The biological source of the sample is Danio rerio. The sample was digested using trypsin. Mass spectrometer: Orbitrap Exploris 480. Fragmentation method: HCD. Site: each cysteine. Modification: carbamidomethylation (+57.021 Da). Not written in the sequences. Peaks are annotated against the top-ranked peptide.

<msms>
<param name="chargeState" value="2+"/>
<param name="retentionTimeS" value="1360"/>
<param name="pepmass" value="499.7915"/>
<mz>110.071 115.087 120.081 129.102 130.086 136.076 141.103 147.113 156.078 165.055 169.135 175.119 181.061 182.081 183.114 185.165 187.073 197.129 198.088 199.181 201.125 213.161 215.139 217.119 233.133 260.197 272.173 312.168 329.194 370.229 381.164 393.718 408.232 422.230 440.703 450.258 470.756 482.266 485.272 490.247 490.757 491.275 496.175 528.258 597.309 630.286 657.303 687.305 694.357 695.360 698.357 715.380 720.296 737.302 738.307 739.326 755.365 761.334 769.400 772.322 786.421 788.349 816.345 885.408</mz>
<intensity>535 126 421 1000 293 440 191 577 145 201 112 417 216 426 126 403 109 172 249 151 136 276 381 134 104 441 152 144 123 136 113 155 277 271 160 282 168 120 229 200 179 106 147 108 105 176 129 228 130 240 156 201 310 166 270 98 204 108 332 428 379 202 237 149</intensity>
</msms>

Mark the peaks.
175.12 y1 +R
272.17 y2 +P
715.38 y6
786.42 y7 +A
393.72 y7²⁺
450.26 y8²⁺ +L
213.16 b2 +VL
597.31 y5-NH3
698.36 y6-NH3
769.40 y7-NH3
185.17 a2
491.28 parent-NH3²⁺

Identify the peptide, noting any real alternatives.
VLATGERPR
Confidence: near certain, 99%

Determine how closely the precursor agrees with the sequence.
+1.6 ppm, based on a calculated m/z of 499.7907.

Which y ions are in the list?
y1, y2, y6, y7 and y8.

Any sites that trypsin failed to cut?
Zero missed sites.

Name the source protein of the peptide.
thioredoxin-disulfide reductase (NADPH) (txnrd3, A0A8M1PCD1), residues 261 to 269.